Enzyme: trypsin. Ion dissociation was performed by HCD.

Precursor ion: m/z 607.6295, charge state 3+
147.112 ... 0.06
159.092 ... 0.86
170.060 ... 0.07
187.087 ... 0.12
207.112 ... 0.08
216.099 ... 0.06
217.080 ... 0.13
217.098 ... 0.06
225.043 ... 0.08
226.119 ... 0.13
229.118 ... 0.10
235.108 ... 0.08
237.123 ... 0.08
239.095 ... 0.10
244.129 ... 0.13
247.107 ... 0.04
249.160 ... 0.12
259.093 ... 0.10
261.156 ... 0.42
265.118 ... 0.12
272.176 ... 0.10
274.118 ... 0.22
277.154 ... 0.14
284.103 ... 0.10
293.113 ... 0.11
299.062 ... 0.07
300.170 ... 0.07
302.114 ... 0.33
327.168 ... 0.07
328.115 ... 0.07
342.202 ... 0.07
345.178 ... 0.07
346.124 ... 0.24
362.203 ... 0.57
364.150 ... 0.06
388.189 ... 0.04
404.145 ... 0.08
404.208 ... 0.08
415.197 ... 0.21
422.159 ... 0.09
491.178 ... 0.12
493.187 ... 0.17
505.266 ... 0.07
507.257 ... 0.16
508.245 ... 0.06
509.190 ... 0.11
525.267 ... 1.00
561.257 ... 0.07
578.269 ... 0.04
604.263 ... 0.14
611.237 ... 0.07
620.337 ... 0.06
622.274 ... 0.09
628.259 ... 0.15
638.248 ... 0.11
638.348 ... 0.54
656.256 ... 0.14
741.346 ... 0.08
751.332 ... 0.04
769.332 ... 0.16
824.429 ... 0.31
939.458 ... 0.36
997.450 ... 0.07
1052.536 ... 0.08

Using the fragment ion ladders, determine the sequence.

Precursor m/z 607.6295 at 3+ works out to 1819.867 Da neutral mass.

y series, C-terminal residue first, counted from water plus a proton (19.018):
y1 147.112: +128.094 = K
y2 261.156: +114.044 = N
y3 362.203: +101.047 = T
y4 525.267: +163.064 = Y
y5 638.348: +113.081 = L/I
y6 824.429: +186.081 = W
y7 939.458: +115.029 = D
y8 1052.536: +113.078 = L/I
Subtracting the last y ion from MH+: 768.34 = an unassigned stretch

From a start of one proton (1.007), the b ions read from the N-terminal end:
b2 235.108: +234.101 = a gap consistent with A + Y, or F + S, or H + P
b3 364.150: +129.042 = E
b4 493.187: +129.037 = E
b5 656.256: +163.069 = Y
b6 769.332: +113.076 = L/I
b8 997.450: +228.118 = a gap consistent with D + L/I, or E + V

That gives <234.101>EEYLLDWLYTNK; these steps do not settle the rest. L stands for leucine or isoleucine, which have the same mass.

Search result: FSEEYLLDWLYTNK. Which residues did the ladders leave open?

FS accounts for the 234.101 gap (calc. 234.100).
The peptide's calculated mass is 1819.867 Da.

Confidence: firm
Explained peaks:
147.112  y1
159.092  W immonium
207.112  a2
216.099  internal-TN
217.080  internal-SE
217.098  b2-H2O
229.118  internal-LD
235.108  b2
237.123  internal-YT-CO
244.129  y2-NH3
247.107  internal-YT-H2O
249.160  internal-YL-CO
259.093  internal-EE
261.156  y2
265.118  internal-YT
272.176  internal-WL-CO
274.118  internal-DW-CO
277.154  internal-YL
293.113  internal-EY
300.170  internal-WL
302.114  internal-DW
328.115  internal-SEE-H2O
342.202  internal-LLD
345.178  y3-NH3
346.124  internal-SEE
362.203  y3
364.150  b3
404.145  internal-EEY-H2O
404.208  y6-NH3²⁺
415.197  internal-LDW
422.159  internal-EEY
493.187  b4
505.266  internal-YLLD
507.257  y4-H2O
508.245  y4-NH3
509.190  internal-SEEY
525.267  y4
620.337  y5-H2O
628.259  a5
638.248  b5-H2O
638.348  y5
656.256  b5
741.346  a6
751.332  b6-H2O
769.332  b6
824.429  y6
939.458  y7
997.450  b8
1052.536  y8